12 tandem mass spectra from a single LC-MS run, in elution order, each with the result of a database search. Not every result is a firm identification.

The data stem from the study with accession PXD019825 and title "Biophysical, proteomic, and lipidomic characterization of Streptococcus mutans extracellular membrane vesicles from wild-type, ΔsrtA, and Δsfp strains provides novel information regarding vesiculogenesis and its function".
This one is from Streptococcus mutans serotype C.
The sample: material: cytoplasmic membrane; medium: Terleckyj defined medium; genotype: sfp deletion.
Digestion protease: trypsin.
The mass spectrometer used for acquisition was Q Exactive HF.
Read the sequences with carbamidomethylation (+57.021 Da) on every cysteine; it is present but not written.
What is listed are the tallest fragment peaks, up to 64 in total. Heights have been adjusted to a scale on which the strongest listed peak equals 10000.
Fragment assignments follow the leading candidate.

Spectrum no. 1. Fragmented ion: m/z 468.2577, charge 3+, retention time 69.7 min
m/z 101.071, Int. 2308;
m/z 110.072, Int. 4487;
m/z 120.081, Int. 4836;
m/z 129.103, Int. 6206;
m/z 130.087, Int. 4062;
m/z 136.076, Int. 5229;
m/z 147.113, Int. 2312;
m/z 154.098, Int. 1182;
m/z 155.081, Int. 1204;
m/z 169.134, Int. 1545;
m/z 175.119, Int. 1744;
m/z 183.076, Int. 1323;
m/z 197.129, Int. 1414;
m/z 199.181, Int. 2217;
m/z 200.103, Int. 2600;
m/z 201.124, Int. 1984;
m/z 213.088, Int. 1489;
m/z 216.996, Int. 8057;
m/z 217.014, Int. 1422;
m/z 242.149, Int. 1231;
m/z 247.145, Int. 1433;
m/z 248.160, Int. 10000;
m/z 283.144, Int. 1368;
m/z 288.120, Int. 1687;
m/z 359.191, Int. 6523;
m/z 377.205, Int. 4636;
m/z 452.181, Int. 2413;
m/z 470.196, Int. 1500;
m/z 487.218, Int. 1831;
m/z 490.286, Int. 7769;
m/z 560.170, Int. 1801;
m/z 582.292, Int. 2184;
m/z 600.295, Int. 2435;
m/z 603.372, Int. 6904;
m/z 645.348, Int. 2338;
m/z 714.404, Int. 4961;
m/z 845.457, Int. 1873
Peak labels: -
Candidate peptides: unassigned

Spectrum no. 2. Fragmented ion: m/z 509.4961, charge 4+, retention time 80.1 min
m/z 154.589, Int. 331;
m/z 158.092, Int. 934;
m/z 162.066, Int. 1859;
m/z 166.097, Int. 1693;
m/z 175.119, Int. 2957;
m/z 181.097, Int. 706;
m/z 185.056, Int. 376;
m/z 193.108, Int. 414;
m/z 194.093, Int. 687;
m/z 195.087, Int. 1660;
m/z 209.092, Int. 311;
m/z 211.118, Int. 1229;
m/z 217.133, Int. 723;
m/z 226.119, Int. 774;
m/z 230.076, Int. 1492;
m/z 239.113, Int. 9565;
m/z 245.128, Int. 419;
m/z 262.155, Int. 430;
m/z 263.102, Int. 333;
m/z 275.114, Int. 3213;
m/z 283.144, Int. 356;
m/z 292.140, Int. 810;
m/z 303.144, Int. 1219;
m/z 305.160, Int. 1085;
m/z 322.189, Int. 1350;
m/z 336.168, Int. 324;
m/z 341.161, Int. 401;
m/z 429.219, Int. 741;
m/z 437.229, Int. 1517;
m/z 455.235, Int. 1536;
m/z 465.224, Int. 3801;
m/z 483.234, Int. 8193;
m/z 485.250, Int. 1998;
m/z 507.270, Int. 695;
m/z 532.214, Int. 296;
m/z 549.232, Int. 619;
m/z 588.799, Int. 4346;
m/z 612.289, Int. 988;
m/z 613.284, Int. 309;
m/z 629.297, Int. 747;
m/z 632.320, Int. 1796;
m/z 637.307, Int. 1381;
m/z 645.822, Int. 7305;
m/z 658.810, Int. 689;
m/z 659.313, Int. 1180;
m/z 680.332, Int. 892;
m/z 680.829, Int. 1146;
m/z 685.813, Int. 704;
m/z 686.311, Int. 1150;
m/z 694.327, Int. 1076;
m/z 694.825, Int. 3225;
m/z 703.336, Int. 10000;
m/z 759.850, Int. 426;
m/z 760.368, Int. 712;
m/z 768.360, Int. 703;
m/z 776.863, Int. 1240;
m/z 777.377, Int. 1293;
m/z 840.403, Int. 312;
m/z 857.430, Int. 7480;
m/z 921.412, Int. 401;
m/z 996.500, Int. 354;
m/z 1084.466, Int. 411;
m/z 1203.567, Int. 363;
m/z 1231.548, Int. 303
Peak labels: -
Candidate peptides: unidentified

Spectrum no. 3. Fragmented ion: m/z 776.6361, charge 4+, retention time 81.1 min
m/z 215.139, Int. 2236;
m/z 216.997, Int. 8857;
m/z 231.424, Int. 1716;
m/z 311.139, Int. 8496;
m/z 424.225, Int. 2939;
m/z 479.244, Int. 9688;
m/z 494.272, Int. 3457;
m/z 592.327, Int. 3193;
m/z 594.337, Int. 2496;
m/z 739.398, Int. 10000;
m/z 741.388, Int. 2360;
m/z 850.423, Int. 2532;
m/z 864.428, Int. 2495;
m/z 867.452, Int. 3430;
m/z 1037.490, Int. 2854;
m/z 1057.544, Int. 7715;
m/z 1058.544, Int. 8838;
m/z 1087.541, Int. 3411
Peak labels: 479.244 -> y5, 494.272 -> b4, 592.327 -> y6, 739.398 -> y7, 741.388 -> b12++, 850.423 -> y8-NH3, 864.428 -> b14++, 867.452 -> y8, 1037.490 -> b18++, 1087.541 -> y10
Candidate peptides:
- KDIHPEYRPVVFMDTSTGYQFLSGSTK, probability 0.90
PTMs: none; Mass error: +1.0 ppm; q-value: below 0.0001; Organism: Streptococcus mutans

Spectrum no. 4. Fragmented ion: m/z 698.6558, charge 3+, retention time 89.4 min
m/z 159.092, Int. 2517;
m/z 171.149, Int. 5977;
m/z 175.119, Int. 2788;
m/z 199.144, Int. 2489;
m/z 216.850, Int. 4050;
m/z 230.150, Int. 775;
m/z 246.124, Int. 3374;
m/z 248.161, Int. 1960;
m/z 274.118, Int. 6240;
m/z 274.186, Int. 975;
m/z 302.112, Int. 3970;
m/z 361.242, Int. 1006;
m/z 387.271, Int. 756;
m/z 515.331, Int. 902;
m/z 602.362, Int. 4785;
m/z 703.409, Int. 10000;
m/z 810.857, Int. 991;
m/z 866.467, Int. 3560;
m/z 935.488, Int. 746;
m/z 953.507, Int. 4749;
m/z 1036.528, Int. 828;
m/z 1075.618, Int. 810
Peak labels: -
Candidate peptides: no peptide assigned

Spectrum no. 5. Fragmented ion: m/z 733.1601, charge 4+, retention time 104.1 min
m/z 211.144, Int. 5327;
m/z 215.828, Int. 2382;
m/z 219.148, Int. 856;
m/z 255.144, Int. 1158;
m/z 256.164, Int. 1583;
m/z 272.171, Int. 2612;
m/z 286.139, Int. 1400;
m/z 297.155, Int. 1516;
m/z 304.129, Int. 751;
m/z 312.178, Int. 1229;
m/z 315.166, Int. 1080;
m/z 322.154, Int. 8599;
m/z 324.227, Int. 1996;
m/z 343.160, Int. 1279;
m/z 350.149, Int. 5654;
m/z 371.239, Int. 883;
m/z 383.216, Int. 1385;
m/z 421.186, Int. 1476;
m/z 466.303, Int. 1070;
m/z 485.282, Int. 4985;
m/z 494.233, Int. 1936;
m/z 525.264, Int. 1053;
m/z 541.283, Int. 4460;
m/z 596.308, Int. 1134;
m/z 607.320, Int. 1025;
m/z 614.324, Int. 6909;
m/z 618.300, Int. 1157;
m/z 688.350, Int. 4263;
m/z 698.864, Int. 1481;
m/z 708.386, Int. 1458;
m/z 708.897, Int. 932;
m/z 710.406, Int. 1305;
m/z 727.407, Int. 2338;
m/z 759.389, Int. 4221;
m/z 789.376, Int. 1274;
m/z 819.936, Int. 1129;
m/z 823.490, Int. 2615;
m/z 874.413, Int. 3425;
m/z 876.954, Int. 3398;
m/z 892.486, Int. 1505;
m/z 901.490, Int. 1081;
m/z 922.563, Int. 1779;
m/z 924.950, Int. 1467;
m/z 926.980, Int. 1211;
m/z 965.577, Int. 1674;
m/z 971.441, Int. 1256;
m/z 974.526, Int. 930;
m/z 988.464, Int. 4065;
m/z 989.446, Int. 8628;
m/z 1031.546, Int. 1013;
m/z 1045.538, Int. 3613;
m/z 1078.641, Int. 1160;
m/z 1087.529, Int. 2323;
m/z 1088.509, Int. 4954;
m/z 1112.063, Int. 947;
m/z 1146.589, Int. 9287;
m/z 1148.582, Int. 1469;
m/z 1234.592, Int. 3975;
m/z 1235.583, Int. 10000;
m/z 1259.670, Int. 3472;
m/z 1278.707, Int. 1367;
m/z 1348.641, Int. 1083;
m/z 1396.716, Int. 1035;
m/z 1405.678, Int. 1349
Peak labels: -
Candidate peptides: no peptide assigned
Part of the spectrum fits: YWASLGDGIFVNDAFGTAHR (3+, m/z 733.02): 312.178 -> y2, 350.149 -> b2, 383.216 -> y3, 421.186 -> b3, 541.283 -> y5, 688.350 -> y6, 759.389 -> y7, 874.413 -> y8, 988.464 -> y9, 1087.529 -> y10, 1234.592 -> y11

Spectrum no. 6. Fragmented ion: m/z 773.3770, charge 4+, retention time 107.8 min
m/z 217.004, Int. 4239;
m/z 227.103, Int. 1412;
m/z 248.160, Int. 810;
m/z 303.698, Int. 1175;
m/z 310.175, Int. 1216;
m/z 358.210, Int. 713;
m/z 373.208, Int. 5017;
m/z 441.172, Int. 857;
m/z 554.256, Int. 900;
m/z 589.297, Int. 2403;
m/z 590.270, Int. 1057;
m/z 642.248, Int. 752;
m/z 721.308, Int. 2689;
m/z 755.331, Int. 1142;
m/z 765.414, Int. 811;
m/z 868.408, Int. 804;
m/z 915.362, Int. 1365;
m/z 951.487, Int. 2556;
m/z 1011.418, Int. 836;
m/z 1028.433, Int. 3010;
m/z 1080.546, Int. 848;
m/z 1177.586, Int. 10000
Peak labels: 951.487 -> y8, 1080.546 -> y9
Candidate peptides:
- LEHYGYQDLGMLIDKSFENYQQALSK, probability 0.60

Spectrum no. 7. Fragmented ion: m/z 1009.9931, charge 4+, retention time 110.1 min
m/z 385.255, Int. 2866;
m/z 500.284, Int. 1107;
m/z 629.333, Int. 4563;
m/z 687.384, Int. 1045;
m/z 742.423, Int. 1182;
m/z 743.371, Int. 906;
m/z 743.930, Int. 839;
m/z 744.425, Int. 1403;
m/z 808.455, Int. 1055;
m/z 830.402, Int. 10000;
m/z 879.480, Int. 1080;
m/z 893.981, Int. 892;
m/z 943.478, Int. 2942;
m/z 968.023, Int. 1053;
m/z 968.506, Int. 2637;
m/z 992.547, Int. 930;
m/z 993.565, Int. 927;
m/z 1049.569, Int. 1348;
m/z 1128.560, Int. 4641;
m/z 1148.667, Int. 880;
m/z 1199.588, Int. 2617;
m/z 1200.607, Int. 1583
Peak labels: -
Candidate peptides: unknown
Part of the spectrum fits: RLFPDIHLGVGPAIQDGFYYDTDNEAGQISNEDLPR (4+, m/z 1008.99): 385.255 -> y3, 500.284 -> y4, 742.423 -> b6, 743.371 -> y6, 830.402 -> y7, 879.480 -> b7, 943.478 -> y8, 1128.560 -> y10

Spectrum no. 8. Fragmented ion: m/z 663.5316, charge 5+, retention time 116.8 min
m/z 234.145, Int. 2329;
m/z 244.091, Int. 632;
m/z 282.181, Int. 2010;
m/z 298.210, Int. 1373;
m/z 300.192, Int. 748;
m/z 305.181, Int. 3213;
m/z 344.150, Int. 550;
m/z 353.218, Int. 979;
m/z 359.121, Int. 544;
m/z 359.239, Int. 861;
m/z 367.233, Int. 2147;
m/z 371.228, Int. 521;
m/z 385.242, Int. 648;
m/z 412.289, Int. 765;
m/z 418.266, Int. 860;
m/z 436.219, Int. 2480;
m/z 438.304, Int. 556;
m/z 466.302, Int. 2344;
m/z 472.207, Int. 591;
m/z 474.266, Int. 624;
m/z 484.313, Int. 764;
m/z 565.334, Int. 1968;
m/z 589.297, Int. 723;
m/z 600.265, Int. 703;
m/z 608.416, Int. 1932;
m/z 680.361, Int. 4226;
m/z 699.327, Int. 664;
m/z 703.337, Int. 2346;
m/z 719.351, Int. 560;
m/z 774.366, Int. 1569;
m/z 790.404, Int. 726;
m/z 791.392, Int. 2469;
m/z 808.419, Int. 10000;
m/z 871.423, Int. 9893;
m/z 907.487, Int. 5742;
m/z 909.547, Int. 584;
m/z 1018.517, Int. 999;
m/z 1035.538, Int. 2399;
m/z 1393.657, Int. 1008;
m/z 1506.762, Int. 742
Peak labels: -
Candidate peptides: no reliable match
Part of the spectrum fits: AILSVLDDQQVQDFLASK (3+, m/z 664.02): 234.145 -> y2, 298.210 -> b3, 305.181 -> y3, 385.242 -> b4, 418.266 -> y4, 484.313 -> b5, 565.334 -> y5, 680.361 -> y6, 808.419 -> y7, 907.487 -> y8, 1393.657 -> y12

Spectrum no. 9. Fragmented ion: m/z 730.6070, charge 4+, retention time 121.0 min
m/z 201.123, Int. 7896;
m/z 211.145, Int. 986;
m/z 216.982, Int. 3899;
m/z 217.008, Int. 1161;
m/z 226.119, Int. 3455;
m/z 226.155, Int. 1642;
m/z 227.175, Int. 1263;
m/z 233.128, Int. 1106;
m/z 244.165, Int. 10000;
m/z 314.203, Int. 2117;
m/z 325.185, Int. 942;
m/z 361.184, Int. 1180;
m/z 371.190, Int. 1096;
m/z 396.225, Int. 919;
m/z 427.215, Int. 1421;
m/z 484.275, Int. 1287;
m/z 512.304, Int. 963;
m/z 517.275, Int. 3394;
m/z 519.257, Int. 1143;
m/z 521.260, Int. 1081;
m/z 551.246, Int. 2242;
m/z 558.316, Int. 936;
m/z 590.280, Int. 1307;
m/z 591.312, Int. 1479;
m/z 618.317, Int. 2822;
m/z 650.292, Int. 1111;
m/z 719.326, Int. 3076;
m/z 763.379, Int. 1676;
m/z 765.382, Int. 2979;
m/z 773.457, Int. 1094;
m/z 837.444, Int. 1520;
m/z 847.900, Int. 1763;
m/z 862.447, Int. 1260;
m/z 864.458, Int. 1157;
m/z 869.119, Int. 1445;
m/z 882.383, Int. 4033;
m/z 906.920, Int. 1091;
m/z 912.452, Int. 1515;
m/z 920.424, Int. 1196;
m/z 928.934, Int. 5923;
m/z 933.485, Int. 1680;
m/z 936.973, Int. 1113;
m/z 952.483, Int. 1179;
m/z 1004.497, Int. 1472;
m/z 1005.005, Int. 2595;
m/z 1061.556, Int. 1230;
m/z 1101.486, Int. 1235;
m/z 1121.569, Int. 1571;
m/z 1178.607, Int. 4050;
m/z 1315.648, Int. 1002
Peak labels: -
Candidate peptides: none found

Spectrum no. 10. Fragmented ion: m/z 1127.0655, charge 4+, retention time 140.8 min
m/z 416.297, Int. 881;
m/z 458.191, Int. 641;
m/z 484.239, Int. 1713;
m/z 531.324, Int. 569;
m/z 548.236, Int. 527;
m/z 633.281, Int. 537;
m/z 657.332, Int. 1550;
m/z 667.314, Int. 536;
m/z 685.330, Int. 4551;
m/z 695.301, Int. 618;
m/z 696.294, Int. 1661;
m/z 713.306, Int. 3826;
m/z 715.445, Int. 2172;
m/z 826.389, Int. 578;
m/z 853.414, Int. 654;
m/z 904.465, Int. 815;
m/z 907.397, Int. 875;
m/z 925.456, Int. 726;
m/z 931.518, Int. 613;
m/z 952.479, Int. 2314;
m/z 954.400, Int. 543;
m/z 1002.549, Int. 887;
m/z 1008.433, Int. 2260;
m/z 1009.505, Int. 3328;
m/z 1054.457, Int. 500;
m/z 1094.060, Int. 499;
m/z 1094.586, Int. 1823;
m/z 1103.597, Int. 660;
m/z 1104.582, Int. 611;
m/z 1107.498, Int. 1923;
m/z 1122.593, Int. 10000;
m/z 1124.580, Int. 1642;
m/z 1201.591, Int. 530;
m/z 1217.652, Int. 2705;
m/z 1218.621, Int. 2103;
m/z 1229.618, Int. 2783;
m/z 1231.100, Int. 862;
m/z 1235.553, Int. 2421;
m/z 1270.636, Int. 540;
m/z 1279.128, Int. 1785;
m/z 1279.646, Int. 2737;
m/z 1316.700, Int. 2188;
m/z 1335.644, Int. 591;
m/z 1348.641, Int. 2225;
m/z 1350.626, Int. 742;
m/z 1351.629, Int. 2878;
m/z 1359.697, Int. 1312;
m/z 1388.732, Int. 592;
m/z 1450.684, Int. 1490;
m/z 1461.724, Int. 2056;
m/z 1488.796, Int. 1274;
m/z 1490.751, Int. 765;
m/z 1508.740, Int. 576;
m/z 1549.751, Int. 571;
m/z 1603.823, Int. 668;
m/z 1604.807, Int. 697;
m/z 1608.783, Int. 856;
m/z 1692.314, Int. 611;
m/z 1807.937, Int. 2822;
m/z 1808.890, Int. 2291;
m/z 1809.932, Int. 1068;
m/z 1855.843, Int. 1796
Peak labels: -
Candidate peptides: no confident match

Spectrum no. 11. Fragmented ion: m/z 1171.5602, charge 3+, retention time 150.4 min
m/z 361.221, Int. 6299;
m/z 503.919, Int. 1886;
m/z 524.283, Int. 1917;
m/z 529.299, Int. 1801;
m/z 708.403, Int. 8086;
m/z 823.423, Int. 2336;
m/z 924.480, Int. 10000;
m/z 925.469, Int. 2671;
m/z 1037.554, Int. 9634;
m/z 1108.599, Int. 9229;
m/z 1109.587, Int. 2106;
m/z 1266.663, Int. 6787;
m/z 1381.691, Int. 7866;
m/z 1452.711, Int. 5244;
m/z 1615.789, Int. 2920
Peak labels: -
Candidate peptides: no peptide assigned

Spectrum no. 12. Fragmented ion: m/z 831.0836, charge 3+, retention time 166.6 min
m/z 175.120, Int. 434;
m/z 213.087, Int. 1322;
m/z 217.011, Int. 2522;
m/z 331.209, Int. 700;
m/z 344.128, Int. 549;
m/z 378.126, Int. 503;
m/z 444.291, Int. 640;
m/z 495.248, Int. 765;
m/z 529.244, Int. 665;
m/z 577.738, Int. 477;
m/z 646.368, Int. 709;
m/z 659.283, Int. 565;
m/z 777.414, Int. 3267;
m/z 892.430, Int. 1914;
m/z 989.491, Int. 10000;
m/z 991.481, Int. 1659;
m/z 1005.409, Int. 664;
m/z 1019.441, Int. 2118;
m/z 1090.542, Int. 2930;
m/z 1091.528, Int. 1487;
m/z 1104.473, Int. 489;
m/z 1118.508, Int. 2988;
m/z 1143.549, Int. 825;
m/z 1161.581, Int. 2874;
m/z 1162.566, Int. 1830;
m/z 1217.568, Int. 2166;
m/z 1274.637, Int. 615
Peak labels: -
Candidate peptides: none found